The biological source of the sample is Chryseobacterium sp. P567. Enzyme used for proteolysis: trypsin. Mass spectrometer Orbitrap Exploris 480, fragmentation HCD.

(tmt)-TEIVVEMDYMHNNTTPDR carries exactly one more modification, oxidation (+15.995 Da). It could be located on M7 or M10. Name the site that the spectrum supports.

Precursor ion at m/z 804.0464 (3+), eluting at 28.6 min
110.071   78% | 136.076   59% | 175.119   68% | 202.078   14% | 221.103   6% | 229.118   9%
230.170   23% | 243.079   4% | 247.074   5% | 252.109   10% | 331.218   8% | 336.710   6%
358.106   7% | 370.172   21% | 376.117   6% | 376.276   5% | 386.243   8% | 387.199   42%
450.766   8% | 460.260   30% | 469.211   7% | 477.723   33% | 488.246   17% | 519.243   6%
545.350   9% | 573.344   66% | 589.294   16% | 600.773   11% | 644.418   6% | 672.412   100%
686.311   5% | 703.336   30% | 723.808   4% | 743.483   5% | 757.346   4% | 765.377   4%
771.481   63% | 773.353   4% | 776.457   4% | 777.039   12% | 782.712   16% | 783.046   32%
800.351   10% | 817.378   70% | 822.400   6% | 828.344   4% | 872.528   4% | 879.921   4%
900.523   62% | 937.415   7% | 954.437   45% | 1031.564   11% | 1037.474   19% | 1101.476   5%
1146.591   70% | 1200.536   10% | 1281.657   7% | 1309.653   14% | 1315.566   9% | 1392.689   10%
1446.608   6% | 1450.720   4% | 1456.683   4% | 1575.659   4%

b7 at 1031.564, b8 at 1146.591 and b9 at 1309.653 can be explained by M10 but not by M7. The site is M10, that is, (tmt)-TEIVVEMDYM(ox)HNNTTPDR.

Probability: 99%
Identified fragments:
110.071 → immonium H
136.076 → immonium Y
175.119 → y1
229.118 → internal VE
230.170 → whole tag
247.074 → internal MD
252.109 → internal HN
331.218 → b1
358.106 → internal EMD-H2O
370.172 → y3-NH3
376.117 → internal EMD
387.199 → y3
460.260 → b2
469.211 → y8-NH3^2
477.723 → y8^2
488.246 → y4
545.350 → a3
573.344 → b3
589.294 → y5
644.418 → a4
672.412 → b4
686.311 → y6-NH3
703.336 → y6
743.483 → a5
771.481 → b5
782.712 → precursor-CH4SO^3
783.046 → precursor-CH4SO^3+i
800.351 → y7-NH3
817.378 → y7
872.528 → a6
900.523 → b6
937.415 → y8-NH3
954.437 → y8
1031.564 → b7
1037.474 → y9-CH4SO
1101.476 → y9
1146.591 → b8
1200.536 → y10-CH4SO
1281.657 → a9
1309.653 → b9
1315.566 → y11-CH4SO
1392.689 → b10-CH4SO
1446.608 → y12-CH4SO
1456.683 → b10